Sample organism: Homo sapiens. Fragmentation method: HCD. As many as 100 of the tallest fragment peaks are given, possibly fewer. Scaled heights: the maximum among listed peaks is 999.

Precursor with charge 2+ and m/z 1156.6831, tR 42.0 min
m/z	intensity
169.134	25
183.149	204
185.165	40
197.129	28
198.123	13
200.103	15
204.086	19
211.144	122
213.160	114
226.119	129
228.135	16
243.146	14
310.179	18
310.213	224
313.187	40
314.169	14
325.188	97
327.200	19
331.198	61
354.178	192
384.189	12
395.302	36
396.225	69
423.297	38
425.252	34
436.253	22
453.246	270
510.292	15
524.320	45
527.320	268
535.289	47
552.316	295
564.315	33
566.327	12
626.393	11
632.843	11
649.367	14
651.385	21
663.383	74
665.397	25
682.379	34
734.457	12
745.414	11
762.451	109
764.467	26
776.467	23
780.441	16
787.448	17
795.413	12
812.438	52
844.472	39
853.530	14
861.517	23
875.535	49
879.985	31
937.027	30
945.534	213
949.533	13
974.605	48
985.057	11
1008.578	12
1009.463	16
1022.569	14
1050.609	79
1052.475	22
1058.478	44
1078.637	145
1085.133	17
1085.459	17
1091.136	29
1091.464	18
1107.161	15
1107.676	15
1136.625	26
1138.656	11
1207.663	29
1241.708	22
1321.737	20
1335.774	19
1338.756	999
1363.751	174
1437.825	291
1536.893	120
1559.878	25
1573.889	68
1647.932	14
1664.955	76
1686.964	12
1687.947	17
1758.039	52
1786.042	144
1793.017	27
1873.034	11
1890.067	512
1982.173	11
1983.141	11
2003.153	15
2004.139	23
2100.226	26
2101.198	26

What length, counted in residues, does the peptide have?
Its length is 21 residues.

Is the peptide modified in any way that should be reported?
No modification to report.

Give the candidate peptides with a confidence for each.
VLPIPQQVVPYPQRAVPVQAL, firm

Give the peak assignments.
int. VP-CO 169.13
int. LP-CO 183.15
a2+ 185.17
int. VP 197.13
int. PQ-CO 198.12
int. QA 200.10
int. LP 211.14
b2+ 213.16
int. PQ 226.12
int. QV 228.14
b3+ 310.21
y3-H2O+ 313.19
y3-NH3+ 314.17
int. PVQ 325.19
y3+ 331.20
int. PQQ 354.18
a4+ 395.30
int. PVQA 396.23
b4+ 423.30
int. PIPQ 436.25
int. PQQV 453.25
y5-NH3+ 510.29
y5+ 527.32
int. PQQVV 552.32
int. PIPQQ 564.32
y6+ 626.39
int. PQQVVP 649.37
int. PIPQQV 663.38
b7+ 776.47
y8+ 853.53
b8+ 875.54
y17-NH3++ 937.03
y17++ 945.53
b9+ 974.61
y19++ 1050.61
y10+ 1078.64
b20++ 1091.14
y11+ 1241.71
y12-NH3+ 1321.74
y12+ 1338.76
y13+ 1437.83
y14+ 1536.89
y15-NH3+ 1647.93
y15+ 1664.96
b15+ 1686.96
a16+ 1758.04
b16+ 1786.04
y16+ 1793.02
y17-NH3+ 1873.03
y17+ 1890.07
b18+ 1982.17
y18+ 2003.15
y18+ iso1 2004.14
y19+ 2100.23

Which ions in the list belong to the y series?
y3, y5, y6, y8, y10, y11, y12, y13, y14, y15, y16, y17, y18 and y19.

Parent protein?
Beta-casein (CSN2, P05814), residues 176 to 196.

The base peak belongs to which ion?
The ion y12+ accounts for m/z 1338.756: the last 12 residues (PYPQRAVPVQAL), charge 1+.

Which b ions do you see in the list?
b2, b3, b4, b7, b8, b9, b15, b16, b18 and b20.